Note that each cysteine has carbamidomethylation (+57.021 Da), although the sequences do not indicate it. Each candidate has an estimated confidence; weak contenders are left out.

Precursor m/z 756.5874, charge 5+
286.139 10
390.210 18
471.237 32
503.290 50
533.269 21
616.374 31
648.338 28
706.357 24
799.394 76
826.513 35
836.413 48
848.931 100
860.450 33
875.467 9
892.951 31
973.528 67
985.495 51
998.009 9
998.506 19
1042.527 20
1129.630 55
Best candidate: KAINDIFHSRNDWVLGQISDCHALLNLGELAMK - 0.90
PTMs: only the fixed ones
Precursor error: -2.0 ppm
Share of listed intensity explained: 58%
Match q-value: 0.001
From protein: Tetratricopeptide repeat protein (PP_1787, Q88LY9)
Location: 250-282
Precursor neutral mass: 3777.901 Da
Order not shown by the fragments: K1-D12, G16-Q17, S19-L25, N26-L27, G28-K33
Fragment assignments: y6 (648.338), y8 (875.467), y15++ (836.413), y16++ (892.951), y18++ (985.495), b12++ (706.357), b12+++ (471.237), b13++ (799.394), b13+++ (533.269), b14++ (848.931), b17++ (998.009), b17++ isotope (998.506)
Probable second peptide in the scan: GLDVGVLDEIGASLR (2+), giving b3 (286.139), y5 (503.290), y6 (616.374), y8 (860.450), y9 (973.528)

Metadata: The origin of the sample is Pseudomonas putida KT2440. The sample: strain: PaW85 (KT2440 isogenic); material: whole cells; genotype: rluA deletion; medium: M9 glucose + casamino acids; time: mid-log phase. The protein sample was treated with trypsin for digestion. Spectrometer: LTQ Orbitrap XL.